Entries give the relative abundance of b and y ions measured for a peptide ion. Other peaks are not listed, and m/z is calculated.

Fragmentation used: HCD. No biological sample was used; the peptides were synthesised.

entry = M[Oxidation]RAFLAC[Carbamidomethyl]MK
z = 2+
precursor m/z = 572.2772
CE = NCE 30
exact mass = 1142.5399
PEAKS
147.113(100%) = y1
278.153(73%) = y2
304.144(4%) = b2
318.170(4%) = b5++
353.689(20%) = b6++
433.704(17%) = b7++
438.184(46%) = y3
498.760(6%) = y8++
509.221(26%) = y4
522.249(14%) = b4
622.305(12%) = y5
635.333(32%) = b5
706.370(92%) = b6
769.374(13%) = y6
840.411(24%) = y7
866.401(90%) = b7
997.442(46%) = b8

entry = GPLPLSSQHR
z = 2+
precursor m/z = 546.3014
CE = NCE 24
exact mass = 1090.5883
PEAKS
155.081(21%) = b2
175.119(2%) = y1
268.166(20%) = b3
312.178(2%) = y2
365.218(2%) = b4
412.722(100%) = y7++
469.264(8%) = y8++
478.302(3%) = b5
527.268(4%) = y4
565.334(1%) = b6
614.300(11%) = y5
727.385(5%) = y6
824.437(74%) = y7
917.484(2%) = b9
937.521(6%) = y8

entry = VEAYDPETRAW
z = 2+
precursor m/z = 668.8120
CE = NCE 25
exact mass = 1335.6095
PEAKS
205.097(7%) = y1
229.118(55%) = b2
276.134(2%) = y2
300.155(38%) = b3
380.193(7%) = y6++
432.235(2%) = y3
437.706(4%) = y7++
463.219(5%) = b4
533.283(5%) = y4
554.757(5%) = y9++
566.767(3%) = b10++
578.246(17%) = b5
619.278(2%) = y10++
662.326(3%) = y5
759.378(100%) = y6
874.405(46%) = y7
1037.469(30%) = y8
1061.490(2%) = b9
1108.506(53%) = y9
1132.527(6%) = b10
1237.548(5%) = y10

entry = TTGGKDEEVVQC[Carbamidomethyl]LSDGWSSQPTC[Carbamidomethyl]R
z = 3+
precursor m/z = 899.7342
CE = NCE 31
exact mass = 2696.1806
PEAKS
175.119(8%) = y1
203.103(7%) = b2
267.129(2%) = y4++
335.150(5%) = y2
409.680(2%) = b8++
436.197(6%) = y3
445.241(4%) = b5
459.214(4%) = b9++
508.748(2%) = b10++
533.250(100%) = y4
560.267(5%) = b6
572.778(3%) = b11++
652.793(6%) = b12++
661.309(15%) = y5
689.310(6%) = b7
697.312(2%) = y12++
748.341(31%) = y6
818.353(25%) = b8
835.373(66%) = y7
917.421(36%) = b9
1016.490(25%) = b10
1021.452(15%) = y8
1078.474(36%) = y9
1144.548(9%) = b11
1193.500(20%) = y10
1280.532(34%) = y11
1304.579(3%) = b12
1393.616(9%) = y12
1553.647(5%) = y13